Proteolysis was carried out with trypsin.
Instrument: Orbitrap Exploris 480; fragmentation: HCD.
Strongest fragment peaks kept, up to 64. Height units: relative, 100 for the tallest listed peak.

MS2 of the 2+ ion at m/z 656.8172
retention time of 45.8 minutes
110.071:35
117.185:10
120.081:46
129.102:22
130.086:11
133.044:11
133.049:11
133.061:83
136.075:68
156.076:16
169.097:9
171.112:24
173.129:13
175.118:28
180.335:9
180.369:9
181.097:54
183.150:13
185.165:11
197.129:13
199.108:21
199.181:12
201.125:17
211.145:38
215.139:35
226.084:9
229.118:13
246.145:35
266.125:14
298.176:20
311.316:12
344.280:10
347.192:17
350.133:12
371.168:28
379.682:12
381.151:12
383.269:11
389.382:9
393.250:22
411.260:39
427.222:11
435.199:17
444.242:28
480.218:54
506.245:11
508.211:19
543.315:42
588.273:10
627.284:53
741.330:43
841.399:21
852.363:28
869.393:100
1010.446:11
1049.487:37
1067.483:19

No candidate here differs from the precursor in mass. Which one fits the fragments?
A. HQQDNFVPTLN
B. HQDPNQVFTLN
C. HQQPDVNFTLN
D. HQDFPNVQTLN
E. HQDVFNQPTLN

Answer: E
In terms of matched b and y ions, the counts are 9 for A, 6 for B, 5 for C, 6 for D and 13 for E.

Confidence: 99%
Marked peaks: imm(H) 110.071; imm(F) 120.081; y(1) 133.061; internal PT-CO 171.112; internal PT-H2O 181.097; internal TL-H2O 197.129; internal PT 199.108; internal TL 215.139; y(2)-NH3 229.118; y(2) 246.145; b(2) 266.125; y(3) 347.192; b(6)++ 371.168; b(3) 381.151; y(4)-NH3 427.222; b(7)++ 435.199; y(4) 444.242; b(4) 480.218; b(5) 627.284; b(6) 741.330; a(7) 841.399; b(7)-NH3 852.363; b(7) 869.393; b(9)-H2O 1049.487; b(9) 1067.483